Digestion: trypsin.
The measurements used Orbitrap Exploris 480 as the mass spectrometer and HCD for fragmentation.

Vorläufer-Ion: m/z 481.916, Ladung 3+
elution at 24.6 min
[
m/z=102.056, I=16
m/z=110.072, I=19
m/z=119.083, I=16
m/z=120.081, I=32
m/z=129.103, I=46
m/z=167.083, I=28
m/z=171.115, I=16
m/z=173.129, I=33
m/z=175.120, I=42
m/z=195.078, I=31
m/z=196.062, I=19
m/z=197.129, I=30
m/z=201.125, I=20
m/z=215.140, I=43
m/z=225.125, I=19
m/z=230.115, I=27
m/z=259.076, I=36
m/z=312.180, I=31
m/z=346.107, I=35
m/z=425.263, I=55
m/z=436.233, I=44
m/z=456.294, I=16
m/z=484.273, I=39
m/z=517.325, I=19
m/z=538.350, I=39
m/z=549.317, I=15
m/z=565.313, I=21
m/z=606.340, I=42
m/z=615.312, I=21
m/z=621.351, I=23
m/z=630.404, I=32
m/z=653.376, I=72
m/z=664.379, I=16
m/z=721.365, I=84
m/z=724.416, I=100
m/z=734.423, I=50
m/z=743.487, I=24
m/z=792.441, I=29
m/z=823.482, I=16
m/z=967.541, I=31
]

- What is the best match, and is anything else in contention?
    EM[Oxidation]SLGSVADIIHR (confident, 99%)

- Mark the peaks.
  102.056 a1, 110.072 imm. H, 175.120 y1, 259.076 b2-18, 312.180 y2, 346.107 b3-18, 425.263 y3, 484.273 y9(2+), 538.350 y4, 653.376 y5, 724.416 y6, 823.482 y7, 967.541 y9

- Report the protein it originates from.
  ATP-dependent 6-phosphofructokinase (pfkA, A0A8S0Y2V6), residues 55 to 67.

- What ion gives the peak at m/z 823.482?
  At m/z 823.482 the ion is y7, which denotes the last 7 residues (VADIIHR), charge 1+.

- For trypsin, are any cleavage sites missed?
  No.

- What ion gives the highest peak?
  The ion y6 accounts for m/z 724.416: the last 6 residues (ADIIHR), charge 1+.